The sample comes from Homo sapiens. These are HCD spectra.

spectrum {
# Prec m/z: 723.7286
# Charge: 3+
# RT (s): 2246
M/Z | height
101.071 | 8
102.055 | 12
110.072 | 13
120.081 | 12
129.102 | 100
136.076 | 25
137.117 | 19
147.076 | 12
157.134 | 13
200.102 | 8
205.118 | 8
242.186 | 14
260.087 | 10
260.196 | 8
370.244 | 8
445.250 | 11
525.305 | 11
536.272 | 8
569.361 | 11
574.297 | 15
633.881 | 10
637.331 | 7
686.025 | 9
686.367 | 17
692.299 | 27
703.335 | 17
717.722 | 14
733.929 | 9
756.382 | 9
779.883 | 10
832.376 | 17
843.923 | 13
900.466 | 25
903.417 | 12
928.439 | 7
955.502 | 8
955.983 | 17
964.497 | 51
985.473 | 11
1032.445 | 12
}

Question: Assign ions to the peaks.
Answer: [(101.071, "imm Q"), (102.055, "imm E"), (200.102, "int. AQ"), (242.186, "b2"), (370.244, "b3"), (445.250, "y4"), (569.361, "b9 2+"), (574.297, "y5"), (633.881, "b10 2+"), (703.335, "y6"), (717.722, "precursor-H2O 3+"), (733.929, "b12 2+"), (779.883, "y13 2+"), (832.376, "y7"), (843.923, "y14 2+"), (900.466, "y15 2+"), (903.417, "y8"), (955.502, "y16-H2O 2+"), (955.983, "y16-NH3 2+"), (964.497, "y16 2+"), (1032.445, "y9")]

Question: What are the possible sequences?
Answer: LKQLKRQLEEAEEEAQRA (secure, 99%)

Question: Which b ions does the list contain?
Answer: b2, b3, b9, b10 and b12.

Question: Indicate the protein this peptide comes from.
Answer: Myosin-9 (MYH9, P35579), residues 1872 to 1889.

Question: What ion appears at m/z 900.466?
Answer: The ion y15 2+ gives the peak at m/z 900.466; it corresponds to the last 15 residues (LKRQLEEAEEEAQRA), charge 2+.

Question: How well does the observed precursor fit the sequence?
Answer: +4.2 ppm, based on a calculated m/z of 723.7256.